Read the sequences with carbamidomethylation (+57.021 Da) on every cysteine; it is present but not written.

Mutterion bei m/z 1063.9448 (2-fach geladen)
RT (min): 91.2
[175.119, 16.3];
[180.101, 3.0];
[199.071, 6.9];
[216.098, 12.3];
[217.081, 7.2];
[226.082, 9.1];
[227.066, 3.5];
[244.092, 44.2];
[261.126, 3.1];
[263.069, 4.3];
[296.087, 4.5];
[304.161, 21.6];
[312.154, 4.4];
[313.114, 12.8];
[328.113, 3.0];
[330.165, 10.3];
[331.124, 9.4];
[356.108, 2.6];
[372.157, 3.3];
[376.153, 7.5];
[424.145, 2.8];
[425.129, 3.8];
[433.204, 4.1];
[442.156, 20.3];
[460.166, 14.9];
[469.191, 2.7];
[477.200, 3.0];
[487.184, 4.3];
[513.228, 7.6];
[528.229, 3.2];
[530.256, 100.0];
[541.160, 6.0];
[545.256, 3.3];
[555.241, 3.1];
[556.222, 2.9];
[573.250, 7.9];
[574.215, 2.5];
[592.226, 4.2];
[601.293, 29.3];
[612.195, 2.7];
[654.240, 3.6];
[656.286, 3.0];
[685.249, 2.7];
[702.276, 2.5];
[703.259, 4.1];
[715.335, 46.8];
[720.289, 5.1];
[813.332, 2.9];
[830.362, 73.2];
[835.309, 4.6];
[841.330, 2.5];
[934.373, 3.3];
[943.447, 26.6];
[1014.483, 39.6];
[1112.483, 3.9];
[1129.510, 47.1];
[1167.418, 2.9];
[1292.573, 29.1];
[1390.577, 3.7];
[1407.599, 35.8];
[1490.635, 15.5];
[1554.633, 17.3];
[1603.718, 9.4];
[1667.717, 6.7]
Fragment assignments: none made
Proposed sequence: not identified
Precursor neutral mass: 2125.875 Da

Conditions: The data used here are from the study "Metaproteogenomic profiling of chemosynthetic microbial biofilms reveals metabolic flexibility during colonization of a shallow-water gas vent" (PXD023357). Recorded for this sample: organism: microbial mat metagenome (Epsilon- and Gammaproteobacteria); material: filamentous microbial biofilm; setting: shallow-water marine gas vent, about 3 m depth; extract: total protein, Laemmli buffer and urea, in-gel trypsin digest; method: label-free nanoLC-MS/MS, C18, Q Exactive HF, data-dependent acquisition. Protein cleavage by trypsin.